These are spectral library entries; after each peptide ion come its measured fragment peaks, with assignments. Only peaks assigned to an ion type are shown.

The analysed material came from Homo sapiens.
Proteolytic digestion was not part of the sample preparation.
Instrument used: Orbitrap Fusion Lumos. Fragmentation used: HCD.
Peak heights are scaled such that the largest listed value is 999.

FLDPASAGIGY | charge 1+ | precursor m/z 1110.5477
120.08 238 F immonium
216.10 221 internal SAG
238.12 381 internal PAS-H2O
239.10 170 y(2)
256.13 620 internal PAS
284.12 346 internal DPA
327.17 554 internal PASA
329.18 157 internal SAGI
376.19 519 b(3)
384.19 701 internal PASAG
497.27 398 internal PASAGI
631.31 165 b(6)
684.33 191 b(7)-H2O
702.35 508 b(7)
717.36 142 y(8)-H2O
735.37 465 y(8)
741.36 181 b(8)-H2O
759.37 999 b(8)
872.45 219 b(9)
Confidence: 99%

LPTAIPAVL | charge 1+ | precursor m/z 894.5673
169.10 153 internal PA
183.15 47 a(2)
199.11 38 internal PT
211.14 50 b(2)
231.17 90 y(2)
252.13 116 internal PTA-H2O
268.17 214 internal PAV
270.15 255 internal PTA
312.19 83 b(3)
355.23 264 a(4)
365.22 158 b(4)-H2O
381.25 51 y(4)-H2O
383.23 999 b(4)
399.26 318 y(4)
468.32 374 a(5)
478.30 77 b(5)-H2O
496.31 267 b(5)
664.41 44 b(7)
Confidence: 99%